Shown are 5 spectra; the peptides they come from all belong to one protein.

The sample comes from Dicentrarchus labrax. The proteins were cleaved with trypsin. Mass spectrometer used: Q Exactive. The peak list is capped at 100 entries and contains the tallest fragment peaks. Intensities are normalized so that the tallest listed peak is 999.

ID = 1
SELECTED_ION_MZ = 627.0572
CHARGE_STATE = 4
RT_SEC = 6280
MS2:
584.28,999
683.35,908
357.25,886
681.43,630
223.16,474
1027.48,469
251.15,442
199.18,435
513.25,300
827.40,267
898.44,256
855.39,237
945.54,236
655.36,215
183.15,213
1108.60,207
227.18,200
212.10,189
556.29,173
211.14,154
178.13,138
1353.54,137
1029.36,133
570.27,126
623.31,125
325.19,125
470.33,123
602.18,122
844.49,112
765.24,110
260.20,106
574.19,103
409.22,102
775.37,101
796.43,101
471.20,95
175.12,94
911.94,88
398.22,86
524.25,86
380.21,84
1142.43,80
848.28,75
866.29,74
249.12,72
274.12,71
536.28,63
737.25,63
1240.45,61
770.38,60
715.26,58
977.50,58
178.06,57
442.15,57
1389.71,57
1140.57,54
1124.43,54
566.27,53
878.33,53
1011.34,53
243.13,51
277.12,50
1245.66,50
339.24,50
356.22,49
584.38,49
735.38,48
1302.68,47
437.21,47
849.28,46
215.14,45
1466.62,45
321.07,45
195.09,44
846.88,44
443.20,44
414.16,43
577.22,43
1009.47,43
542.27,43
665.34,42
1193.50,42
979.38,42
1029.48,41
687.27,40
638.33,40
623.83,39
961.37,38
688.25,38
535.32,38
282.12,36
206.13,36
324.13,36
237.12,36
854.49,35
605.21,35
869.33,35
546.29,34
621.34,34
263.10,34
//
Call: HIFDAVIC(+57.02)C(+57.02)SGHYTYPNLPLK
Confidence: 0.99
Identified fragments:
183.15 int(LP-28)
195.09 int(GH)
211.14 int(LP)
212.10 int(PN)
223.16 a2
251.15 b2
260.20 y2
263.10 int(FD)
274.12 int(IC(+57.02))
282.12 int(SGH)
321.07 int(C(+57.02)C(+57.02))
325.19 int(PNL)
339.24 y3-18
357.25 y3
380.21 b3-18
398.22 b3
442.15 int(C(+57.02)SGH)
470.33 y4
513.25 b4
535.32 int(PNLPL)
546.29 y9-17(2+)
556.29 a5
566.27 b5-18
584.28 b5
584.38 y5
655.36 a6
665.34 b6-18
681.43 y6
683.35 b6
775.37 y13(2+)
796.43 b7
844.49 y7
846.88 y14-17(2+)
855.39 y14(2+)
911.94 y15(2+)
945.54 y8
1108.60 y9
1245.66 y10
1302.68 y11
1389.71 y12

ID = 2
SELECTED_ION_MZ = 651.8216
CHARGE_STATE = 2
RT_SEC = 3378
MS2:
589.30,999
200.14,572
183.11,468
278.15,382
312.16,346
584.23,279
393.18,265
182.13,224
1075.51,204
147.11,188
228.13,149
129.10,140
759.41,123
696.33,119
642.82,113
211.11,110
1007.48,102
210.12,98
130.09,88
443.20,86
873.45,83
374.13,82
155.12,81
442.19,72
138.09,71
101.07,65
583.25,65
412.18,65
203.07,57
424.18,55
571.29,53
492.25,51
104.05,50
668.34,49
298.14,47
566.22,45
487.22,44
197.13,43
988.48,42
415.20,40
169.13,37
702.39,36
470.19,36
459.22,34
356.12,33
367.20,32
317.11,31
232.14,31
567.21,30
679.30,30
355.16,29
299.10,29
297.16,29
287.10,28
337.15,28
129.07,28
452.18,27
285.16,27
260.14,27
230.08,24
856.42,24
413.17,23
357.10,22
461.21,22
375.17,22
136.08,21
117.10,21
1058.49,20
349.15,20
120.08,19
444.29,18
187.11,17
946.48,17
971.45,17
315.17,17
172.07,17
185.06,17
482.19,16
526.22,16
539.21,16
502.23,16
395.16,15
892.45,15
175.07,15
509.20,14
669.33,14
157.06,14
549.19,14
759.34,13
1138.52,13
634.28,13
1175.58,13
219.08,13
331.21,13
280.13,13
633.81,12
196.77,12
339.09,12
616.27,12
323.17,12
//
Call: QVSDNGLPVDMK
Confidence: 0.99
Identified fragments:
101.07 a1
104.05 imm. M
129.10 y1-18
130.09 y1-17
147.11 y1
169.13 int(PV-28)
172.07 int(NG)
175.07 int(SD-28)
185.06 int(SD-18)
187.11 int(VS)
197.13 int(PV)
200.14 a2
203.07 int(SD)
210.12 b2-18
211.11 b2-17
228.13 b2
230.08 int(DN)
260.14 y2-18
278.15 y2
285.16 int(NGL)
287.10 int(DNG)
297.16 b3-18
298.14 b3-17
299.10 int(SDN-18)
312.16 int(PVD)
315.17 b3
317.11 int(SDN)
374.13 int(SDNG)
375.17 y3-18
393.18 y3
412.18 b4-18
413.17 b4-17
443.20 int(PVDM)
492.25 y4
526.22 b5-18
571.29 y5-18
583.25 b6-18
584.23 b6-17
589.30 y5
642.82 parent-18(2+)
696.33 b7-18
702.39 y6
759.41 y7
856.42 y8-17
873.45 y8
892.45 b9-18
971.45 y9-17
988.48 y9
1007.48 b10-18
1058.49 y10-17
1075.51 y10
1138.52 b11-18

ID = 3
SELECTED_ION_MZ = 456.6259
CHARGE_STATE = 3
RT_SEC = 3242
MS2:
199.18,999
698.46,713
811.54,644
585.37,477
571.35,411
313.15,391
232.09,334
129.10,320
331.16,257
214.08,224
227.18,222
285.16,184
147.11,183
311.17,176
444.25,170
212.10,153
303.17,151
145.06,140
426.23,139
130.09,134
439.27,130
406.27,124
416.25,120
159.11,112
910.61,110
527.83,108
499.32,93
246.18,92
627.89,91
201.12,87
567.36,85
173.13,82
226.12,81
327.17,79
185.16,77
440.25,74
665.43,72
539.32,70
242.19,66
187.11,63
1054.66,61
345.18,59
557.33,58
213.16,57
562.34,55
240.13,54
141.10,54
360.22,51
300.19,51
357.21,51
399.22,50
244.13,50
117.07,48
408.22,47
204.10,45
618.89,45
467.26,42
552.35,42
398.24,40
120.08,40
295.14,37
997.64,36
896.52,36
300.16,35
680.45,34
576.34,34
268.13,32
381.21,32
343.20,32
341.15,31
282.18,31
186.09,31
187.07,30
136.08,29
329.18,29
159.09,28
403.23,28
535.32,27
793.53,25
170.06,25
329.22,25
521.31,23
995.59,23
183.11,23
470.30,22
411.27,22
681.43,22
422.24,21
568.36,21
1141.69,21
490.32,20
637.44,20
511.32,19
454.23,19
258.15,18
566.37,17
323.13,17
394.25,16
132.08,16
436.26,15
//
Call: ILSGSVILKPNVK
Confidence: 0.99
Identified fragments:
117.07 int(SG-28)
129.10 y1-18
130.09 y1-17
145.06 int(SG)
147.11 y1
159.11 int(SV-28)
173.13 int(LS-28)
183.11 int(LS-18)
185.16 int(VI-28)
187.11 int(SV)
199.18 a2
201.12 int(LS)
212.10 int(PN)
213.16 int(VI)
214.08 int(SGS-18)
226.12 int(GSV-18)
227.18 b2
232.09 int(SGS)
240.13 int(LSG-18)
242.19 int(LK)
244.13 int(GSV)
246.18 y2
258.15 int(LSG)
282.18 int(SVI-18)
300.19 int(SVI)
311.17 int(PNV)
331.16 int(SGSV)
343.20 y3-17
345.18 int(LSGS)
357.21 int(GSVI)
360.22 y3
406.27 y7(2+)
439.27 y4-18
440.25 b5-18
490.32 y9-18(2+)
499.32 y9(2+)
527.83 y10(2+)
539.32 b6-18
557.33 b6
562.34 y11-18(2+)
571.35 y11(2+)
585.37 y5
618.89 y12-18(2+)
627.89 y12(2+)
681.43 y6-17
698.46 y6
811.54 y7
910.61 y8
997.64 y9
1054.66 y10
1141.69 y11

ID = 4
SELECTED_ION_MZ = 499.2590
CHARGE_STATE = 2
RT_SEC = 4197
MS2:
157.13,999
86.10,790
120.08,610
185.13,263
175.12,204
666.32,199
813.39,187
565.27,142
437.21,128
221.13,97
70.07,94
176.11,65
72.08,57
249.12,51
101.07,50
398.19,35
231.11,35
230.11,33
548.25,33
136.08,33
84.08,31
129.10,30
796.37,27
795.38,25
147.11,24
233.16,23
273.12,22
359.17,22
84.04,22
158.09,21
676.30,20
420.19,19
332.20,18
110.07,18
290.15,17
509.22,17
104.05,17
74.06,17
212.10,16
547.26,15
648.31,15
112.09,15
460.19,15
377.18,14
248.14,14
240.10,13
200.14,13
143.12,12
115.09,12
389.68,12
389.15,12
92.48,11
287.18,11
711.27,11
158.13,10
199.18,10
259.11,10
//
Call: AIFTQFDR
Confidence: 0.99
Identified fragments:
74.06 imm. T
84.04 imm. Q-17
86.10 imm. L/I
101.07 imm. Q
112.09 imm. R-17
120.08 imm. F
157.13 a2
158.09 y1-17
175.12 y1
185.13 b2
212.10 int(TQ-18)
221.13 int(FT-28)
230.11 int(TQ)
231.11 int(FT-18)
249.12 int(FT)
273.12 y2-17
290.15 y2
332.20 b3
359.17 int(FTQ-18)
377.18 int(FTQ)
398.19 y6-18(2+)
420.19 y3-17
437.21 y3
547.26 y4-18
548.25 y4-17
565.27 y4
648.31 y5-18
666.32 y5
795.38 y6-18
813.39 y6

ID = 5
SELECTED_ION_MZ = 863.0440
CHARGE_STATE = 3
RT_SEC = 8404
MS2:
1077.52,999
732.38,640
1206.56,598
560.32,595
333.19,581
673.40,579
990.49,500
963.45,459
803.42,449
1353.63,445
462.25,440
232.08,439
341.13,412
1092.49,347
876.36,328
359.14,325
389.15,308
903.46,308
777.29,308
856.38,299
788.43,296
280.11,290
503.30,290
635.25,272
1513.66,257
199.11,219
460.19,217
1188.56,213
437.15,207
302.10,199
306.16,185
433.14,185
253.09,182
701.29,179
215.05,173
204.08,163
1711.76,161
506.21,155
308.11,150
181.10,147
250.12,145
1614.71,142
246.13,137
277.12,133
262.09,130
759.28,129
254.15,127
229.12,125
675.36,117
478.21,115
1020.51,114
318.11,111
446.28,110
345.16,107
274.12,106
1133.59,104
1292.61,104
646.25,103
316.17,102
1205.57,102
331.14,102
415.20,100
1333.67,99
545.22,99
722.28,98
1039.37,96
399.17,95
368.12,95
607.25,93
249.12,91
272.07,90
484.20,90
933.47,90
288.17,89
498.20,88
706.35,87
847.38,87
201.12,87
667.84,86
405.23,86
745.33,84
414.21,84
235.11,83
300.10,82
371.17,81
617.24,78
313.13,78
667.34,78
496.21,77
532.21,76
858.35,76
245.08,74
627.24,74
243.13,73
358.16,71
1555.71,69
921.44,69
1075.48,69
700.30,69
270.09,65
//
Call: AC(+57.02)LDEGMVPTC(+57.02)FESSDDLGGLWK
Confidence: 0.99
Identified fragments:
181.10 int(PT-18)
199.11 int(PT)
201.12 int(LD-28)
204.08 a2
229.12 int(LD)
232.08 b2
245.08 int(DE)
246.13 int(C(+57.02)L-28)
249.12 int(FE-28)
262.09 int(TC(+57.02))
274.12 int(C(+57.02)L)
277.12 int(FE)
280.11 int(C(+57.02)F-28)
300.10 int(EGM-18)
302.10 int(DEG)
308.11 int(C(+57.02)F)
316.17 y2-17
318.11 int(EGM)
333.19 y2
341.13 int(PTC(+57.02)-18)
345.16 b3
358.16 int(LDE)
359.14 int(PTC(+57.02))
389.15 int(C(+57.02)LD)
414.21 int(GGLW)
433.14 int(DEGM)
437.15 int(C(+57.02)FE)
446.28 y3
460.19 b4
503.30 y4
506.21 int(PTC(+57.02)F)
560.32 y5
635.25 int(PTC(+57.02)FE)
646.25 b6
673.40 y6
722.28 int(PTC(+57.02)FES)
759.28 b7-18
777.29 b7
788.43 y7
847.38 y15-18(2+)
856.38 y15(2+)
858.35 b8-18
876.36 b8
903.46 y8
990.49 y9
1077.52 y10
1188.56 y11-18
1206.56 y11
1353.63 y12
1513.66 y13
1614.71 y14
1711.76 y15

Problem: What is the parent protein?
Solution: Flavin-containing monooxygenase (LOC127350568, A0A8C4DID8).

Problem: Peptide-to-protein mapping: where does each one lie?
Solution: ACLDEGMVPTCFESSDDLGGLWK (20-42), HIFDAVICCSGHYTYPNLPLK (139-159), QVSDNGLPVDMK (224-235), ILSGSVILKPNVK (293-305), AIFTQFDR (488-495).

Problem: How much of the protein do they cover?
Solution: Of the 553 residues in the protein, the peptides cover 77, or 14%.